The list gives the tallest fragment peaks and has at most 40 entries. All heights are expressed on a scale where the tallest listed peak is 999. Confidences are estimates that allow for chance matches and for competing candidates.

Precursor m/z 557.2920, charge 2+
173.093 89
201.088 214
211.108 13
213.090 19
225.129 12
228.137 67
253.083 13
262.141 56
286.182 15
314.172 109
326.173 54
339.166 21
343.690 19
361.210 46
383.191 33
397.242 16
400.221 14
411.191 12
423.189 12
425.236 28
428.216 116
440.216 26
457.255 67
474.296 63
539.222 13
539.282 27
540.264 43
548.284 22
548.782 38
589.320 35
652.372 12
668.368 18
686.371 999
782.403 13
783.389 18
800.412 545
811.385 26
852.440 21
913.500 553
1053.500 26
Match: AELNPDLVDK 99%
PTMs: none; Error: -1.7 ppm; Intensity explained: 94%; Backbone bonds with an ion: 7 of 9; Protein's organism: Trypanosoma brucei; Residues whose order the peaks leave open: A1-E2, D9-K10
Peak identities:
173.093 89 a2
201.088 214 b2
211.108 13 ?
213.090 19 internal-PD
225.129 12 ?
228.137 67 internal-LN
253.083 13 ?
262.141 56 y2
286.182 15 a3
314.172 109 b3
326.173 54 internal-PDL
339.166 21 ?
343.690 19 y6++
361.210 46 y3
383.191 33 ?
397.242 16 ?
400.221 14 a4
411.191 12 b4-NH3
423.189 12 ?
425.236 28 internal-PDLV
428.216 116 b4
440.216 26 internal-LNPD
457.255 67 y8++
474.296 63 y4
539.222 13 ?
539.282 27 ?
540.264 43 internal-PDLVD
548.284 22 p-H2O++
548.782 38 p-NH3++
589.320 35 y5
652.372 12 ?
668.368 18 y6-H2O
686.371 999 y6
782.403 13 y7-H2O
783.389 18 y7-NH3
800.412 545 y7
811.385 26 ?
852.440 21 b8
913.500 553 y8
1053.500 26 ?

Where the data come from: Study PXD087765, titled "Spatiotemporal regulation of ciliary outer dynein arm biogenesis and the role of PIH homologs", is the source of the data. The specimen is from Trypanosoma brucei. The study examines how PIH proteins, acting as cytoplasmic assembly factors, contribute to outer dynein arm assembly in Trypanosoma brucei. Proximity labelling (BioID) of four PIH proteins was performed, and cytosolic outer dynein arm complexes were pulled down via YFP-tagged intermediate chain IC1 from wild-type and PIH1D1 RNAi-depleted cells (72 h induction) to identify interactors. Sample conditions: genotype: PIH1D1 RNAi knockdown. Peptides were generated by digestion with trypsin. Acquisition was done on TripleTOF 5600.